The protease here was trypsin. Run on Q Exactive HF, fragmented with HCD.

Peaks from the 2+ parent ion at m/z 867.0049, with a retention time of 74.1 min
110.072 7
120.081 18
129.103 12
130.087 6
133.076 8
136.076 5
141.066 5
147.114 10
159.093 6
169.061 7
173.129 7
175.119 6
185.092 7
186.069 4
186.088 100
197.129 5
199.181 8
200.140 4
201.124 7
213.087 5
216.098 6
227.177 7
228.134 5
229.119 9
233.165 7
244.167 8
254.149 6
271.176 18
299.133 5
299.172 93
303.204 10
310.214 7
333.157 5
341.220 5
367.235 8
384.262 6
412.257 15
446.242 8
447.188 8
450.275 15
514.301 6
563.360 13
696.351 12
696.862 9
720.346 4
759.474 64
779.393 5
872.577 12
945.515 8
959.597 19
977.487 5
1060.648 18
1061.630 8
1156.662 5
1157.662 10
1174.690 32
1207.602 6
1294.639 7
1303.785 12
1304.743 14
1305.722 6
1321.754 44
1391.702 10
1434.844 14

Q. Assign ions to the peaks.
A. imm(F) at 120.081; y1-H2O at 129.103; y1-NH3 at 130.087; y1 at 147.114; b2-NH3 at 169.061; internal SL-CO at 173.129; b2 at 186.088; internal PV at 197.129; internal II-CO at 199.181; internal NI-CO at 200.140; internal SL at 201.124; internal NT at 216.098; internal II at 227.177; internal NI at 228.134; a3 at 271.176; b3 at 299.172; y3 at 303.204; internal LPV at 310.214; internal NII at 341.220; a4 at 384.262; b4 at 412.257; y4 at 450.275; y5 at 563.360; y7 at 759.474; y8 at 872.577; y9 at 959.597; y10 at 1060.648; y11-H2O at 1156.662; y11-NH3 at 1157.662; y11 at 1174.690; y12-NH3 at 1304.743; y12 at 1321.754; y13 at 1434.844

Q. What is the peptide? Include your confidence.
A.
1. ANIIFNTSLPVLFGVK (firm)

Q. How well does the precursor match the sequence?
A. m/z calculated: 867.0034. Resulting error: +1.7 ppm.